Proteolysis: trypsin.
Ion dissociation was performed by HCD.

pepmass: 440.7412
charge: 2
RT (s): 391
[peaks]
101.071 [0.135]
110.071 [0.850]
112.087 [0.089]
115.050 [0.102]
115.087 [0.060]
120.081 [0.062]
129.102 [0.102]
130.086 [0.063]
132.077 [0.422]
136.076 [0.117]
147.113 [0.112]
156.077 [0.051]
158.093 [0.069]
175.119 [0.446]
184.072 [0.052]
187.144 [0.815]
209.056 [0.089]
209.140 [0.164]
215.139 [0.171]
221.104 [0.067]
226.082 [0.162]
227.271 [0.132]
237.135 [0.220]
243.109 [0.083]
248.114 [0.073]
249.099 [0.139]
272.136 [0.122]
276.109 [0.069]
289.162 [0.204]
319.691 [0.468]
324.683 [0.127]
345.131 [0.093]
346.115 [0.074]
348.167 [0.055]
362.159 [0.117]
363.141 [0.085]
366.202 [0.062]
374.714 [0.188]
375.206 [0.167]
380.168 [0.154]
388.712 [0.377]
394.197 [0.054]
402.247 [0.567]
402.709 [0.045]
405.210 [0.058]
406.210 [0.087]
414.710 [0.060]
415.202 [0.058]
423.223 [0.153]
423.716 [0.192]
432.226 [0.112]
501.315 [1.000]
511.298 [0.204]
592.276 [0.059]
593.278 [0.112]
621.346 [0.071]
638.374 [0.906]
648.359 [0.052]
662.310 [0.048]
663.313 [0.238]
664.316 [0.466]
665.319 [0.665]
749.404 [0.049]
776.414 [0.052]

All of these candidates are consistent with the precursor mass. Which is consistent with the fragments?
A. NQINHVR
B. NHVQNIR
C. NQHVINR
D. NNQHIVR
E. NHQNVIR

Answer: C
Series b and y, matched ions: 4 for A, 3 for B, 8 for C, 1 for D and 4 for E.

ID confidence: 0.99
Peak assignments: y1 175.119, y2 289.162, y3 402.247, y4 501.315, y5 638.374, y5++ 319.691, b2 243.109, b3 380.168, y1-NH3 158.093, y2-NH3 272.136, y5-NH3 621.346, y6-NH3 749.404, y6-NH3++ 375.206, b2-NH3 226.082, b3-H2O 362.159, b3-NH3 363.141, precursor-NH3++ 432.226, internal-HV-CO 209.140, internal-HV 237.135, immonium Q 101.071, immonium H 110.071, immonium R-NH3 112.087